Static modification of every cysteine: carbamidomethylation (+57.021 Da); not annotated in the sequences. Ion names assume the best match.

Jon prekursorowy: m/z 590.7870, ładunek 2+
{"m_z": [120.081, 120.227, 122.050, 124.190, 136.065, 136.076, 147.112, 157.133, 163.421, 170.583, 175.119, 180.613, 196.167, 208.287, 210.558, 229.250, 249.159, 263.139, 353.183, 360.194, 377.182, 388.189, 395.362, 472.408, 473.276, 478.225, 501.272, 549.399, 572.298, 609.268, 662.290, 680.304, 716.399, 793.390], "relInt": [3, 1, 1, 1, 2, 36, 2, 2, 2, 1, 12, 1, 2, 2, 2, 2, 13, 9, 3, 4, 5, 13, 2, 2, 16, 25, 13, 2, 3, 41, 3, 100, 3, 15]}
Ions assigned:
m/z 175.119: y1 +R
m/z 377.182: y3 +SD
m/z 478.225: y4 +T
m/z 609.268: y5 +M
m/z 680.304: y6 +A
m/z 793.390: y7 +I
m/z 388.189: b3 +[Gln->pyro-Glu]-QLY
m/z 501.272: b4 +I
m/z 662.290: y6-H2O
m/z 360.194: a3
m/z 473.276: a4
m/z 136.076: immonium Y
Possible identities:
1. [Gln->pyro-Glu]-QLYIAMTSDR | 0.99
Theoretical neutral mass: 1179.5594 Da | Precursor mass error: +0.0 ppm | Matched intensity: 83% | Precursor neutral mass: 1179.559 Da

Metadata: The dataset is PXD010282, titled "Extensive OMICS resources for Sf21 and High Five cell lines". Organisms in this study: Spodoptera frugiperda and Trichoplusia ni. Recorded for this sample: strain: High Five; material: cells; extract: tryptic peptides, high pH reversed-phase prefractionated; method: MaxQuant Andromeda peak list, HCD FTMS. The digest was prepared with trypsin. The peak lists were processed by MaxQuant, which moves fragments of known charge to their 1+ m/z.